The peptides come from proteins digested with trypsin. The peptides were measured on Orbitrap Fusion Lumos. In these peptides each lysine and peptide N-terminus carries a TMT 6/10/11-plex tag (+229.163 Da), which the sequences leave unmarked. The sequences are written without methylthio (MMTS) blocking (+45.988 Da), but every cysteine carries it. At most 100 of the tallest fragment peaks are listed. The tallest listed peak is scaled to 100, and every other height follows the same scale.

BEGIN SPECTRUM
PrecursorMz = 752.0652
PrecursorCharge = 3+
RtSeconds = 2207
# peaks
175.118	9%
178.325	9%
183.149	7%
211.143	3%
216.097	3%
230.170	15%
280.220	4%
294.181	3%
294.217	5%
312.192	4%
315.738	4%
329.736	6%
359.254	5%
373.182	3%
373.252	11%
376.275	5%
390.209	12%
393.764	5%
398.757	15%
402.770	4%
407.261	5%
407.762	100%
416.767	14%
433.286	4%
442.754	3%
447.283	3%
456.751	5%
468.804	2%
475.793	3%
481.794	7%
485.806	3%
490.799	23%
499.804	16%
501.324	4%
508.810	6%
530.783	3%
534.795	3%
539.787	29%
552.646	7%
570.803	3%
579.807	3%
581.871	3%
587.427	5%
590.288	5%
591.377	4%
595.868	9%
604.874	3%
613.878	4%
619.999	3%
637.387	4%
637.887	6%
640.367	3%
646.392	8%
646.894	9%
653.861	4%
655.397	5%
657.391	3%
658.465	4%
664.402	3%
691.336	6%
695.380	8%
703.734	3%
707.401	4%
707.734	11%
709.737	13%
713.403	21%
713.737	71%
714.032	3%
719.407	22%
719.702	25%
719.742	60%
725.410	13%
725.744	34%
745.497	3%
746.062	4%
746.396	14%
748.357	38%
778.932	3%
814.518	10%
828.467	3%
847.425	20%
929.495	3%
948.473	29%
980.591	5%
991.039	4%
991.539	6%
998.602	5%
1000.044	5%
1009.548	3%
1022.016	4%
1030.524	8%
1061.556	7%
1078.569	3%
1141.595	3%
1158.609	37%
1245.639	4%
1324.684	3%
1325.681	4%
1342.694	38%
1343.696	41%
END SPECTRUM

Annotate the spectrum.
y1	175.118
y3	390.209
y5	590.288
y6	691.336
y7	748.357
y8	847.425
y9	948.473
y10	1061.556
y11	1158.609
y11^2	579.807
y12	1245.639
y13	1342.694
b1	587.427
b1^2	294.217
b2	658.465
b2^2	329.736
b3	745.497
b3^2	373.252
b4^2	456.751
b5	1009.548
b8^2	653.861
y3-NH3	373.182
y11-H2O^2	570.803
y13-H2O	1324.684
b4-H3PO4	814.518
b4-H3PO4^2	407.762
b5-H2O	991.539
b6-H3PO4	998.602
b6-H2O	1078.569
b6-H3PO4^2	499.804
b6-H2O^2	539.787
b8-H3PO4^2	604.874
b9-H3PO4^2	655.397
b9-H2O^2	695.380
parent-H3PO4^3	719.407
parent-H2O^3	746.062
parent-NH3^3	746.396
int. PL-CO	183.149
int. PL	211.143
int. SQ	216.097
int. PLT-H2O	294.181
int. PLT	312.192
tag ion	230.170
y13-H2O M+1	1325.681
y13 M+1	1343.696

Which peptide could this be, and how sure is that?
KASS(ph)PSPLTVGTAESQR - 0.99

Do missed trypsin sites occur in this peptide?
1, after K1.

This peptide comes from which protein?
mRNA-decapping enzyme 1A (Dcp1a, Q91YD3), residues 540 to 556.